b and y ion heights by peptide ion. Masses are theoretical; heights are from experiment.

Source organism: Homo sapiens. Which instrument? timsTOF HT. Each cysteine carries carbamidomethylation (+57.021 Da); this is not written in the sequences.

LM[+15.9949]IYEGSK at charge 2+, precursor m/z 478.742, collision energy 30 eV
261.127:100 (b2), 291.166:52 (y3), 420.209:45 (y4)
583.272:46 (y5), 696.356:80 (y6), 843.392:71 (y7)

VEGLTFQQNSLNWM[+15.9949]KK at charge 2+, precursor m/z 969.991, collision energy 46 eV
286.140:71 (b3), 399.224:82 (b4), 422.243:67 (y3)
500.271:42 (b5), 608.323:51 (y4), 722.365:27 (y5)
775.398:47 (b7), 835.449:88 (y6), 903.457:55 (b8)
922.482:37 (y7), 1036.524:32 (y8), 1104.532:36 (b10)
1164.583:43 (y9), 1292.642:100 (y10), 1540.758:64 (y12)

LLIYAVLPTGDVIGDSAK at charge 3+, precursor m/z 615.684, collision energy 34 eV
305.182:32 (y3), 340.259:49 (b3), 420.209:58 (y4)
477.230:67 (y5), 530.269:69 (y11++), 574.360:59 (b5)
586.812:88 (y12++), 590.314:99 (y6), 673.428:100 (b6)
689.383:54 (y7), 786.512:67 (b7), 804.410:58 (y8)
861.431:48 (y9), 962.479:49 (y10), 1059.532:65 (y11)
1156.661:32 (b11)

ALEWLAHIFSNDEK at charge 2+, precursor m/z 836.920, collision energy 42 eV
276.155:85 (y2), 314.171:99 (b3), 391.182:31 (y3)
500.250:36 (b4), 505.225:43 (y4), 592.257:46 (y5)
613.334:52 (b5), 684.372:68 (b6), 739.326:49 (y6)
821.430:87 (b7), 852.410:46 (y7), 934.515:23 (b8)
989.469:80 (y8), 1060.506:100 (y9), 1081.583:35 (b9)
1168.615:20 (b10), 1173.590:66 (y10), 1282.658:49 (b11)
1359.669:27 (y11), 1397.685:39 (b12), 1488.712:25 (y12)

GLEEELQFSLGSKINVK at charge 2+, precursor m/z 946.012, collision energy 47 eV
246.181:24 (y2), 300.155:28 (b3), 360.224:46 (y3)
429.198:33 (b4), 558.241:39 (b5), 601.403:17 (y5)
671.325:100 (b6), 688.435:16 (y6), 745.457:38 (y7)
799.383:35 (b7), 858.541:15 (y8), 945.573:24 (y9)
946.452:13 (b8), 1033.484:20 (b9), 1092.641:39 (y10)
1220.700:14 (y11), 1333.784:25 (y12), 1418.716:16 (b13)
1531.800:17 (b14)

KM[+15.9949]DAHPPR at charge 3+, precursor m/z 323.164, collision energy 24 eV
272.172:77 (y2), 346.677:78 (y6++), 369.224:52 (y3)
506.283:90 (y4), 577.320:58 (y5), 692.347:100 (y6)

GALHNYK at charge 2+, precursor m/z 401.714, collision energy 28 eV
310.176:42 (y2), 379.209:18 (b4), 424.219:53 (y3)
493.252:20 (b5), 561.278:100 (y4), 656.315:15 (b6)
674.362:51 (y5), 745.399:15 (y6)

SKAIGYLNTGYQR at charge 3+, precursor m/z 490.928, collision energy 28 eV
216.134:91 (b2), 303.178:47 (y2), 400.255:35 (b4)
457.277:44 (b5), 466.241:68 (y3), 523.262:100 (y4)
620.340:52 (b6), 624.310:56 (y5), 733.424:62 (b7)
738.353:26 (y6), 847.467:35 (b8), 851.437:36 (y7)
1014.500:25 (y8), 1071.522:38 (y9)

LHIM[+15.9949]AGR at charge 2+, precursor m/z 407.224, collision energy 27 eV
251.150:43 (b2), 303.178:19 (y3), 364.234:23 (b3)
450.213:30 (y4), 563.297:100 (y5), 700.356:14 (y6)

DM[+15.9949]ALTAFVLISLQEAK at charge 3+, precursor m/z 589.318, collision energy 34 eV
334.107:54 (b3), 347.193:58 (y3), 475.251:100 (y4)
588.335:43 (y5), 660.382:24 (y12++), 675.367:52 (y6)
766.344:79 (b7), 788.451:67 (y7), 865.412:50 (b8)
901.535:32 (y8)

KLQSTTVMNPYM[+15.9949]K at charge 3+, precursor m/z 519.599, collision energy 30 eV
457.212:100 (y3), 554.264:79 (y4), 558.325:69 (b5)
659.372:84 (b6), 668.307:95 (y5), 758.441:55 (b7)
799.348:84 (y6), 889.481:34 (b8), 898.416:84 (y7)